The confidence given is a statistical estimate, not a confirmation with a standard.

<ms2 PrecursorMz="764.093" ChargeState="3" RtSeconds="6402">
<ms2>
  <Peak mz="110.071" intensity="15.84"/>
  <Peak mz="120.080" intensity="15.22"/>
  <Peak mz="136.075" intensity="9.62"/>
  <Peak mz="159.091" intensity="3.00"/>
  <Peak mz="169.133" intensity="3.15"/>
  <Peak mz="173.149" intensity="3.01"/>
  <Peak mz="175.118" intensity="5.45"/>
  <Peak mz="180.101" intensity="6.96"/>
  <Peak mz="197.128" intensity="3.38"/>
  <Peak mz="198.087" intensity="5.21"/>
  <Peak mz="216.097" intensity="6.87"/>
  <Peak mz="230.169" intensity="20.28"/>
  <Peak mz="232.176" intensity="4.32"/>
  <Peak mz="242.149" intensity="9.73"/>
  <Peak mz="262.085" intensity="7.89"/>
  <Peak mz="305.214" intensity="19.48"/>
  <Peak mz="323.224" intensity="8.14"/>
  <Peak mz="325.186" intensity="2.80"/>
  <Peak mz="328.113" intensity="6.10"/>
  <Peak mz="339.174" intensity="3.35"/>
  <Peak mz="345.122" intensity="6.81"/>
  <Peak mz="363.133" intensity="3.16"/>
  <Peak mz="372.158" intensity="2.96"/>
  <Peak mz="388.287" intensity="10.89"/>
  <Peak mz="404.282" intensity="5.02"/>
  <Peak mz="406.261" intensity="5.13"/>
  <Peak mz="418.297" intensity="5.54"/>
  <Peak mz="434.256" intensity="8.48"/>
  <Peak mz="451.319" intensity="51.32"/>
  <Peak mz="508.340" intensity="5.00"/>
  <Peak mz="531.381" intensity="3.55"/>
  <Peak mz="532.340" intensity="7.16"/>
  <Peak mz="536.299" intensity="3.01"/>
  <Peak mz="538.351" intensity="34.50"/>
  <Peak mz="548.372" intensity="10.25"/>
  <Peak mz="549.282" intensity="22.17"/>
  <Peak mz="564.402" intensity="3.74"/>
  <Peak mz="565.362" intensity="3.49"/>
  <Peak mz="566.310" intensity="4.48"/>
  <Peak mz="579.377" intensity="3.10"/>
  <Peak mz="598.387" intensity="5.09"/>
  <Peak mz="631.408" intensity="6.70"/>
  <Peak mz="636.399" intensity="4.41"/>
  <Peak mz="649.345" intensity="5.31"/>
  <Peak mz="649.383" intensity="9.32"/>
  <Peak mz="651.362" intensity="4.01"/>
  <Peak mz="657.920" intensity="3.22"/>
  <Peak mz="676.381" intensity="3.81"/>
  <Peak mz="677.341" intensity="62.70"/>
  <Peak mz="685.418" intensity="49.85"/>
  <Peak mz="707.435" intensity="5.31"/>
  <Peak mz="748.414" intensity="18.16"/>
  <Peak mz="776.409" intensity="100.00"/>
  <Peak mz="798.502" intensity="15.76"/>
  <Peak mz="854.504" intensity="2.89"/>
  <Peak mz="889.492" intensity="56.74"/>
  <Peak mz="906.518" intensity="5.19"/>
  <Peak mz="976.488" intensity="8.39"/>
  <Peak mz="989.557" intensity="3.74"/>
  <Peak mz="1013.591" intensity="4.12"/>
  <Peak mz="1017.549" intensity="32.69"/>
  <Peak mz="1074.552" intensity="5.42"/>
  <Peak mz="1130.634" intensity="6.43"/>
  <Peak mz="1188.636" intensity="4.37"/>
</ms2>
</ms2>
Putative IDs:
1) [TMTpro]-EDQVIQLM[Oxidation]NTIFSK[TMTpro] [99%]
Mods: a TMTpro tag on the N-terminus, oxidation on M8 and a TMTpro tag on K14; Explained intensity: 70%; Bonds covered: 12 of 13; Neutral mass: 2289.257 Da; Stretches of unproven order: N9-T10
Peak assignments: b_4+ = 776.409, b_3+ = 677.341, b_5+ = 889.492, y_1+ = 451.319, y_3+ = 685.418, y_2+ = 538.351, b_6+ = 1017.549, b_2+ = 549.282, whole tag = 305.214, a_4+ = 748.414, y_4+ = 798.502, imm(F) = 120.080, int. IQ = 242.149, b_1+ = 434.256, int. M[Oxidation]N = 262.085, int. NT = 216.097, int. M[Oxidation]NT-H2O = 345.122, b_7+ = 1130.634, a_3+ = 649.345, int. NT-H2O = 198.087, a_1+ = 406.261, y_6+ = 1013.591, a_6+ = 989.557, int. M[Oxidation]NT = 363.133

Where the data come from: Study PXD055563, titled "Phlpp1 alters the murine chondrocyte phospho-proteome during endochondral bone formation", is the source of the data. Taxonomy: Mus musculus. Sample details: material: chondrocytes; extract: total protein (unenriched); fraction: 10. Protein cleavage by trypsin. Note that the instrument was Orbitrap Fusion Lumos.